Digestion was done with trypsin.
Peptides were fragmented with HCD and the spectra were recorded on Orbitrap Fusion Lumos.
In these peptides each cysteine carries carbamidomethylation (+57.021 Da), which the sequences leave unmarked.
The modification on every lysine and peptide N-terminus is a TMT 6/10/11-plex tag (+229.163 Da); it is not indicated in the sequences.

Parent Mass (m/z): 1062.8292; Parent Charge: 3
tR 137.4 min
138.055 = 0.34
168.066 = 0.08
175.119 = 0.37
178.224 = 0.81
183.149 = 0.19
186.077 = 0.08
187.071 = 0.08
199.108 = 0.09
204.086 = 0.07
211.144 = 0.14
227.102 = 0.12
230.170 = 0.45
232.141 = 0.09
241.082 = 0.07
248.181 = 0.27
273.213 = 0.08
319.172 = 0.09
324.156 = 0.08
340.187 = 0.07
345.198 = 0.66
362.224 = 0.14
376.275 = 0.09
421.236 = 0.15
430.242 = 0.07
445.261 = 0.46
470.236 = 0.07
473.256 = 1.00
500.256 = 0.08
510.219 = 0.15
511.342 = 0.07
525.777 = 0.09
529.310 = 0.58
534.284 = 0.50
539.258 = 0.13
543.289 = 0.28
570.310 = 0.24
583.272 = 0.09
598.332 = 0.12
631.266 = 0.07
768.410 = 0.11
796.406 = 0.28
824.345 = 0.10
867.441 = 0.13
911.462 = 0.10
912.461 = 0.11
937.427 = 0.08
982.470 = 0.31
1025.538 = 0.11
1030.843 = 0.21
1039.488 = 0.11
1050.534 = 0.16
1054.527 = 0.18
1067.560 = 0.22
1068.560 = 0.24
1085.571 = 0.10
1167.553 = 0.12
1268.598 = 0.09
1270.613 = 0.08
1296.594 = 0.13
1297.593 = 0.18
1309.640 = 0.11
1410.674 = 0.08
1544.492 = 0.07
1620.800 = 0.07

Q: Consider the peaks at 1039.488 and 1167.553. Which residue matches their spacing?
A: gap=128.065; residue=glutamine (Q); residue mass=128.059

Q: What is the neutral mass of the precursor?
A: 3185.466 Da, found by subtracting 1.00728 from the m/z and multiplying the difference by 3.

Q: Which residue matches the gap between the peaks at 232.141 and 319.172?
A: They sit 87.031 apart, and that matches serine (S) (residue mass 87.032).

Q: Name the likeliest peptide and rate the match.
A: DQPPEADGQELPLEASDPESRS[Phospho]PLSGR (confidence 95%)

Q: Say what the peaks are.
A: 473.256 (b2); 345.198 (b1); 529.310 (y5); 534.284 (y10-H3PO4²⁺); 445.261 (a2); 230.170 (whole tag); 175.119 (y1); 982.470 (b7); 796.406 (b5); 570.310 (b3); 1068.560 (y10-H3PO4 isotope); 1067.560 (y10-H3PO4); 183.149 (LP-CO internal); 1297.593 (b10 isotope); 510.219 (PPEAD internal); 421.236 (y8-H3PO4²⁺); 211.144 (LP internal); 1296.594 (b10); 867.441 (b6); 1167.553 (b9); 598.332 (y6-H3PO4); 227.102 (PE internal); 1039.488 (b8); 768.410 (a5); 232.141 (y2); 199.108 (PE-CO internal); 1268.598 (a10); 583.272 (y10²⁺); 319.172 (y3); 187.071 (AD internal); 324.156 (PPE internal); 340.187 (ELP internal); 470.236 (PESR internal)

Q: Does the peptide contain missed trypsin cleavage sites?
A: 1, namely after R21.